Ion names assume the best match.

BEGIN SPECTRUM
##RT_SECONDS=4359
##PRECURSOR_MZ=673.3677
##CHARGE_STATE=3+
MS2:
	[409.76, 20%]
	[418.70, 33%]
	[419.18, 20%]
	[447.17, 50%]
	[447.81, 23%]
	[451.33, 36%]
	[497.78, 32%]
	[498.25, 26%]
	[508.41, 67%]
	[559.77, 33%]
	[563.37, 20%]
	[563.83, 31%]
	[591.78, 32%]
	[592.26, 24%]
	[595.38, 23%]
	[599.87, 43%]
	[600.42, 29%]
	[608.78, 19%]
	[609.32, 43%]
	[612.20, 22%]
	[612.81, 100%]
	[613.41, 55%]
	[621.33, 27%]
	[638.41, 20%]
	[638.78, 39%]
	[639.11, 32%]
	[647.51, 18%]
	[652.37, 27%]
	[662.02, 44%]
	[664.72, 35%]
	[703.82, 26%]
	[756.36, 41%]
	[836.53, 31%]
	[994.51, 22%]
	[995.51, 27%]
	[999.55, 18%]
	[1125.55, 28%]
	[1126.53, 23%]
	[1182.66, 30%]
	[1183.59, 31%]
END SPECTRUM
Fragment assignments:
  451.33 y1 +K(+304.21)
  508.41 y2 +G
  595.38 y3 +S
  652.37 y4 +G
  836.53 y6 +PS
  447.17 y7++ +G
  994.51 b6
  1125.55 b7 +M
  563.37 b7++
  1182.66 b8 +G
  591.78 b8++
  756.36 b12++
  1126.53 b7 isotope
Proposed peptide: (+304.21)-QEFTAIMGPSGSGK(+304.21) [99%]
Mods: a TMTpro tag on the N-terminus and a TMTpro tag on K14
Precursor error: +0.7 ppm
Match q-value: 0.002
Source protein: Methionine ABC transporter ATP-binding protein (KY5_0644, A0A291Q248)
Position in protein: 37-50
Species: Streptomyces formicae
Neutral mass: 2017.081 Da

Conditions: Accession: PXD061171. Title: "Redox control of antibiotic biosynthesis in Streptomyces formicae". The sample comes from Streptomyces formicae. The sample: material: whole-cell biomass; medium: SFM agar; time: 5 days growth. Protein cleavage by trypsin. The mass spectrometer used was Orbitrap Eclipse, with CID as the fragmentation method. Fragment m/z values are accurate only to about 0.5.